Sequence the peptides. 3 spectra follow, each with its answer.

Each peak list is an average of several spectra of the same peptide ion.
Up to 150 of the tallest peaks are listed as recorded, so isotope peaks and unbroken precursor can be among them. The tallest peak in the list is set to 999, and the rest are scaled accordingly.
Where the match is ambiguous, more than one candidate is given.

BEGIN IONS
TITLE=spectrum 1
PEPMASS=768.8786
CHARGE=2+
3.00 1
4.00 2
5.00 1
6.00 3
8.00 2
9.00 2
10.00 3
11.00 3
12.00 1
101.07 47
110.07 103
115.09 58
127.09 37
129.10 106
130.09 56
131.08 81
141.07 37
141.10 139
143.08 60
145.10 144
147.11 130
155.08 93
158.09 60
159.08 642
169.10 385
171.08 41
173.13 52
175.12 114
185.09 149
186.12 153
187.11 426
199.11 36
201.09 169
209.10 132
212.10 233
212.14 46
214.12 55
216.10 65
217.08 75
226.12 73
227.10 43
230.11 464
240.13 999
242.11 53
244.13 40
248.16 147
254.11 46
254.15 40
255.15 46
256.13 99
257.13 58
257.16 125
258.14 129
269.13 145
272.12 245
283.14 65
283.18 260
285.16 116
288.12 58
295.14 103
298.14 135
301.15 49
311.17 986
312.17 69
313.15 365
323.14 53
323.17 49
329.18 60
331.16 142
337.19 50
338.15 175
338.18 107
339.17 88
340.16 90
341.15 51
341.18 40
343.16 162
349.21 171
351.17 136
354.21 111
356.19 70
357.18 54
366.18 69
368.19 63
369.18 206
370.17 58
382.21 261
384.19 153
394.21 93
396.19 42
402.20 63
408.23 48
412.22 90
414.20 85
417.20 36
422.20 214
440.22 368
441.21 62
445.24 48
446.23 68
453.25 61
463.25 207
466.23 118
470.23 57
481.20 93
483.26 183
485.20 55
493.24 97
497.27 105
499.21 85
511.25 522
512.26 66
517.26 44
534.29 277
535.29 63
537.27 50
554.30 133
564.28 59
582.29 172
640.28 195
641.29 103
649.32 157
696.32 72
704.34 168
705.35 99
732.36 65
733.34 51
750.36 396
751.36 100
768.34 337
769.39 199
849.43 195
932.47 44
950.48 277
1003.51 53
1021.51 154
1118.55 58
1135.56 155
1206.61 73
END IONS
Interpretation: TGATANATVTDANTTK, 0.99
Explained intensity: 31%
Bond coverage: 14 of 15
Assigned peaks: 147.11 is y1, 248.16 is y2, 349.21 is y3, 463.25 is y4, 534.29 is y5, 649.32 is y6, 750.36 is y7, 849.43 is y8, 950.48 is y9, 1021.51 is y10, 1135.56 is y11, 159.08 is b2, 230.11 is b3, 331.16 is b4, 402.20 is b5, 129.10 is y1-H2O, 130.09 is y1-NH3, 445.24 is y4-H2O, 446.23 is y4-NH3, 517.26 is y5-NH3, 732.36 is y7-H2O, 733.34 is y7-NH3, 932.47 is y9-H2O, 141.07 is b2-H2O, 212.10 is b3-H2O, 313.15 is b4-H2O, 384.19 is b5-H2O, 499.21 is b6-NH3, 131.08 is a2, 226.12 is ATA-H2O internal, 244.13 is ATA internal, 257.13 is ANA internal, 288.12 is TDA internal, 301.15 is GATA internal, 417.20 is TVTD internal, 535.29 is y5 isotope, 751.36 is y7 isotope

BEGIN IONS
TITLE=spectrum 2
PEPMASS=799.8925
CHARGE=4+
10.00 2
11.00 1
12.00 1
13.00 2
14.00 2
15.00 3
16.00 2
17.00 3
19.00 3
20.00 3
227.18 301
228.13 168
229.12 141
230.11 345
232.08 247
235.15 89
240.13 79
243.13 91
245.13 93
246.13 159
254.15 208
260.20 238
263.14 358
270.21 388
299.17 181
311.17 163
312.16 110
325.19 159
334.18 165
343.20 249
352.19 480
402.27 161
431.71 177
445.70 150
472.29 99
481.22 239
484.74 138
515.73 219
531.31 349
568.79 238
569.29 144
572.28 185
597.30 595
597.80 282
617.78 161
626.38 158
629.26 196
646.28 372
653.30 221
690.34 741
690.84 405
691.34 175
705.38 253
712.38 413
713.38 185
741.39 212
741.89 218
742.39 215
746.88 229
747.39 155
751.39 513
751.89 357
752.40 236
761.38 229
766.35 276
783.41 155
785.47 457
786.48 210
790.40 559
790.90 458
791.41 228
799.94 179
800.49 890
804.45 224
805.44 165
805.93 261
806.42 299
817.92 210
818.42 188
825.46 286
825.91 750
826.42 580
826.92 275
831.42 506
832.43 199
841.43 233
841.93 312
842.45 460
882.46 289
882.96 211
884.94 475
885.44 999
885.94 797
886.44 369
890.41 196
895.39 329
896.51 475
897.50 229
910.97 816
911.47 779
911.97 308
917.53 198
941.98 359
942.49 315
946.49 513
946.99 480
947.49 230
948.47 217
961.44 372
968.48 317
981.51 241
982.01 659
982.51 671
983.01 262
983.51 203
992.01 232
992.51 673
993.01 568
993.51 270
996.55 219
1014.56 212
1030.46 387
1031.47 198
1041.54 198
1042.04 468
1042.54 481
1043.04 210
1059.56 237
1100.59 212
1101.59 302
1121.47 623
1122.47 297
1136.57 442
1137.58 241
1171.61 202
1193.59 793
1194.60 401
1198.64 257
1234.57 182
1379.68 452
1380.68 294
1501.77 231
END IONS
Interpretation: TAGSSGANPFAC[Carbamidomethyl]IAAGIASLWGPAHGGAN[Deamidated]EAALK, 0.99
Explained intensity: 43%
Bond coverage: 20 of 33
Assigned peaks: 260.20 is y2, 402.27 is y4, 531.31 is y5, 831.42 is y9, 968.48 is y10, 484.74 is y10 2+, 1136.57 is y12, 568.79 is y12 2+, 1193.59 is y13, 597.30 is y13 2+, 1379.68 is y14, 690.34 is y14 2+, 746.88 is y15 2+, 790.40 is y16 2+, 825.91 is y17 2+, 882.46 is y18 2+, 910.97 is y19 2+, 946.49 is y20 2+, 982.01 is y21 2+, 230.11 is b3, 646.28 is b8, 890.41 is b10, 961.44 is b11, 1121.47 is b12, 629.26 is b8-NH3, 569.29 is y12 2+ isotope, 597.80 is y13 2+ isotope, 690.84 is y14 2+ isotope, 691.34 is y14 2+ 2nd isotope, 747.39 is y15 2+ isotope, 790.90 is y16 2+ isotope, 791.41 is y16 2+ 2nd isotope, 826.42 is y17 2+ isotope, 826.92 is y17 2+ 2nd isotope, 832.43 is y9 isotope, 882.96 is y18 2+ isotope, 911.47 is y19 2+ isotope, 911.97 is y19 2+ 2nd isotope, 946.99 is y20 2+ isotope, 947.49 is y20 2+ 2nd isotope, 982.51 is y21 2+ isotope, 983.01 is y21 2+ 2nd isotope, 983.51 is y21 2+ 3rd isotope, 1122.47 is b12 isotope, 1137.58 is y12 isotope, 1194.60 is y13 isotope, 1380.68 is y14 isotope

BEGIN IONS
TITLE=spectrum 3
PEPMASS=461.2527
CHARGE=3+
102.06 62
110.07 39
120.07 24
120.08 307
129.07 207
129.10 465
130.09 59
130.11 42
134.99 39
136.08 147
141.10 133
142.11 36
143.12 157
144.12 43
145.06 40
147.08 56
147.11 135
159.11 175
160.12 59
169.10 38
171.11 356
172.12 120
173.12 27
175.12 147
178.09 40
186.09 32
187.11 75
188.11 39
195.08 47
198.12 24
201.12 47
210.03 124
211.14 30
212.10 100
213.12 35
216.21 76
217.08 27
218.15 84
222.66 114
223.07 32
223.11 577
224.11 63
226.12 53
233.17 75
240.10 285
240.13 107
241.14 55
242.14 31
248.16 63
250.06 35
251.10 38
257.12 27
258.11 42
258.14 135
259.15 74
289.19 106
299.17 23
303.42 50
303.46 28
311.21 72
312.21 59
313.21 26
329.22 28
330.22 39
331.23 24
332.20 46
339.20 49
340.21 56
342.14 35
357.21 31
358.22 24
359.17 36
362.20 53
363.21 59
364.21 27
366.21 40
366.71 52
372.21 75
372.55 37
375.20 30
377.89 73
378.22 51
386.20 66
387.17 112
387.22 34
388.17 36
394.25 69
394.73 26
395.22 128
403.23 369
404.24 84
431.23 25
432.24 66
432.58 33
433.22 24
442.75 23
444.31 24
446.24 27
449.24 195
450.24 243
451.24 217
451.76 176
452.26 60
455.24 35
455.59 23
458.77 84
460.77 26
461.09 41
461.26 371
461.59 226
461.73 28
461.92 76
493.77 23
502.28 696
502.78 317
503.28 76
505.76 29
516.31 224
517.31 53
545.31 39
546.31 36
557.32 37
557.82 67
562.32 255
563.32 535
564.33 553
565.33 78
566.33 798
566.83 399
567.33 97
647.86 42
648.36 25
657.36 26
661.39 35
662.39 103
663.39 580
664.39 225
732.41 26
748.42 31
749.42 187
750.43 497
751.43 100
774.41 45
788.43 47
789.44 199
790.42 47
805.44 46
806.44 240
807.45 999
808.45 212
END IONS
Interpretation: SYKSEITELRR, 0.99
Explained intensity: 27%
Bond coverage: 7 of 10
Assigned peaks: 175.12 is y1, 444.31 is y3, 222.66 is y3 2+, 394.25 is y6 2+, 458.77 is y7 2+, 502.28 is y8 2+, 566.33 is y9 2+, 377.89 is y9 3+, 647.86 is y10 2+, 432.24 is y10 3+, 251.10 is b2, 313.21 is y2-H2O, 657.36 is y5-NH3, 493.77 is y8-NH3 2+, 557.32 is y9-H2O 2+, 557.82 is y9-NH3 2+, 223.11 is a2, 461.26 is parent 3+, 102.06 is imm(E), 136.08 is imm(Y), 224.11 is a2 isotope, 378.22 is y9 3+ isotope, 432.58 is y10 3+ isotope, 461.59 is parent 3+ isotope, 461.92 is parent 3+ 2nd isotope, 502.78 is y8 2+ isotope, 503.28 is y8 2+ 2nd isotope, 566.83 is y9 2+ isotope, 567.33 is y9 2+ 2nd isotope, 648.36 is y10 2+ isotope

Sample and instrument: The sample material stems from Escherichia coli. Which fragmentation method? HCD.